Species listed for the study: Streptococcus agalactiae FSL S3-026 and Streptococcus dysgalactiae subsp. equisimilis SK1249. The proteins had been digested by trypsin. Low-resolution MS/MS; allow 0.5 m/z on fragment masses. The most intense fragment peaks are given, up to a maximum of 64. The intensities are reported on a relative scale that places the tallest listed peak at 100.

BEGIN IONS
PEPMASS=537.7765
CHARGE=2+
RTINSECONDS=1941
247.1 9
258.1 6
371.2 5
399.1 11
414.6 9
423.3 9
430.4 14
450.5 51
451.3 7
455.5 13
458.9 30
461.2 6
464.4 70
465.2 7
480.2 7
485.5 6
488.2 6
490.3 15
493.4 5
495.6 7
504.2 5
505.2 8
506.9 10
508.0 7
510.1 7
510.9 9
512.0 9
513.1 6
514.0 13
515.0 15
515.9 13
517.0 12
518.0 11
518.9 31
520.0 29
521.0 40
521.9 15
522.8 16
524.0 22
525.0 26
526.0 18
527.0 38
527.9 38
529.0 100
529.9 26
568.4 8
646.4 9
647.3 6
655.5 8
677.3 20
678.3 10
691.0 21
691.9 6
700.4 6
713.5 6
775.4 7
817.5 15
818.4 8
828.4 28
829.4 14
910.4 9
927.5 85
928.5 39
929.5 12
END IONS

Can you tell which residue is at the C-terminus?
Glutamate (E).

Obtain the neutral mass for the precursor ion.
It comes to 1073.538 Da, via (m/z − 1.00728) × 2.

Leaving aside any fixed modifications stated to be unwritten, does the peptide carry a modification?
No.

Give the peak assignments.
247.1 -> y(2) +VE, 490.3 -> y(4) +DK, 646.4 -> y(6) +GV, 817.5 -> y(8) +GN, 458.9 -> y(9)++ +V, 258.1 -> b(3) +SAV, 700.4 -> b(8), 828.4 -> b(9) +K, 927.5 -> b(10) +V, 464.4 -> b(10)++, 568.4 -> b(7)-NH3, 910.4 -> b(10)-NH3, 529.0 -> precursor-H2O++, 818.4 -> y(8) 13C, 829.4 -> b(9) 13C, 928.5 -> b(10) 13C

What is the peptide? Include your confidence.
  SAVGNGVDKVE (98%)